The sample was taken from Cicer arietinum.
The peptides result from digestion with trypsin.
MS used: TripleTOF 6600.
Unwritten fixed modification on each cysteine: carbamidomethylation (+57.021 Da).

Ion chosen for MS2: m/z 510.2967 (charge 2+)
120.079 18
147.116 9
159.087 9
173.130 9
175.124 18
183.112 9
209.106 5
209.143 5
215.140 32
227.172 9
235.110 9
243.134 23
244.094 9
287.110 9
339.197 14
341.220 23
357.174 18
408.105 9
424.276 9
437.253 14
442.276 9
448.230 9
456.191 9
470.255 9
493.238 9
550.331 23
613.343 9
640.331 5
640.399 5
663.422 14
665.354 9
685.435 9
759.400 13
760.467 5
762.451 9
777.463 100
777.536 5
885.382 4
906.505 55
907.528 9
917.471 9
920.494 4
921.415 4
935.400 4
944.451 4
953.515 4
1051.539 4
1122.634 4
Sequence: IENLLYVR (secure)
Calculated monoisotopic mass: 1018.5811 Da
Bonds covered: 5 of 7
Observed mass: 1018.579 Da
Assignments:
120.079 18 unassigned
147.116 9 unassigned
159.087 9 unassigned
173.130 9 unassigned
175.124 18 unassigned
183.112 9 unassigned
209.106 5 unassigned
209.143 5 unassigned
215.140 32 a2
227.172 9 unassigned
235.110 9 unassigned
243.134 23 b2
244.094 9 int(EN)
287.110 9 unassigned
339.197 14 unassigned
341.220 23 int(NLL)
357.174 18 b3
408.105 9 unassigned
424.276 9 unassigned
437.253 14 y3
442.276 9 unassigned
448.230 9 unassigned
456.191 9 unassigned
470.255 9 b4
493.238 9 unassigned
550.331 23 y4
613.343 9 unassigned
640.331 5 unassigned
640.399 5 unassigned
663.422 14 y5
665.354 9 unassigned
685.435 9 unassigned
759.400 13 unassigned
760.467 5 unassigned
762.451 9 unassigned
777.463 100 y6
777.536 5 unassigned
885.382 4 unassigned
906.505 55 y7
907.528 9 unassigned
917.471 9 unassigned
920.494 4 unassigned
921.415 4 unassigned
935.400 4 unassigned
944.451 4 unassigned
953.515 4 unassigned
1051.539 4 unassigned
1122.634 4 unassigned